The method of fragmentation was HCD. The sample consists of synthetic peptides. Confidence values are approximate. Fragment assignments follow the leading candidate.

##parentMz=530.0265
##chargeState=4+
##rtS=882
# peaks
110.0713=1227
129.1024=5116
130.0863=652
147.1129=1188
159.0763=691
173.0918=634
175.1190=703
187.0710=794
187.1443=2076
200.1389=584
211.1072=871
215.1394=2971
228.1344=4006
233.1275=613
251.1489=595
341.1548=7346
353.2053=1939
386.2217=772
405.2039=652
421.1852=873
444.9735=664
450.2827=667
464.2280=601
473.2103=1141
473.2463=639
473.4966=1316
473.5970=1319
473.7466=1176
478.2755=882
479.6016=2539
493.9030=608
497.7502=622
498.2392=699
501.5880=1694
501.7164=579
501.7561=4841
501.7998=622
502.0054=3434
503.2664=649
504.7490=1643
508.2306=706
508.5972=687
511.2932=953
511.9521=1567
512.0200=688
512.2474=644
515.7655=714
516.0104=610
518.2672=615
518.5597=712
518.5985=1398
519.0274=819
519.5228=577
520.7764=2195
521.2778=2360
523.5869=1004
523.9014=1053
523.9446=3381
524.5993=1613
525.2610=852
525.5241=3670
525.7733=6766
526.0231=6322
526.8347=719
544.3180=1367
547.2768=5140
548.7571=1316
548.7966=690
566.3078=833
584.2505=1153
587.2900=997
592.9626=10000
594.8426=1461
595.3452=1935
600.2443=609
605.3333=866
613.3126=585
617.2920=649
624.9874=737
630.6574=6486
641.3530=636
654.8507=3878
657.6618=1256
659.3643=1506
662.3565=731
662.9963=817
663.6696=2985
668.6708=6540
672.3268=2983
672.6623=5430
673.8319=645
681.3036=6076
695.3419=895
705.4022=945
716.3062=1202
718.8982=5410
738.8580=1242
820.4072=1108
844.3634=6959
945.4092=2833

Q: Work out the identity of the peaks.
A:
- 147.1129: y1
- 421.1852: y3
- 584.2505: y4
- 681.3036: y5
- 341.1548: y5^2
- 405.2039: y6^2
- 498.2392: y8^2
- 548.7571: y9^2
- 617.2920: y10^2
- 673.8319: y11^2
- 501.5880: y12^3
- 820.4072: y13^2
- 547.2768: y13^3
- 592.9626: y14^3
- 444.9735: y14^4
- 630.6574: y15^3
- 473.2463: y15^4
- 668.6708: y16^3
- 501.7561: y16^4
- 228.1344: b2
- 478.2755: b4
- 386.2217: b6^2
- 511.2932: b8^2
- 654.8507: b11^2
- 718.8982: b12^2
- 479.6016: b12^3
- 511.9521: b13^3
- 566.3078: b14^3
- 657.6618: b16^3
- 129.1024: y1-H2O
- 130.0863: y1-NH3
- 211.1072: b2-NH3
- 200.1389: a2
- 450.2827: a4
- 525.5241: parent-H2O^4
- 525.7733: parent-NH3^4
- 159.0763: internal-TG
- 187.0710: internal-GE
- 251.1489: internal-IH
- 110.0713: immonium H
- 473.4966: y15^4 iso1
- 473.7466: y15^4 iso2
- 502.0054: y16^4 iso1
- 526.0231: parent-NH3^4 iso1

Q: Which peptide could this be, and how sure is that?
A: LNIHHRIHTGEKPYNC[Carbamidomethyl]K, very strong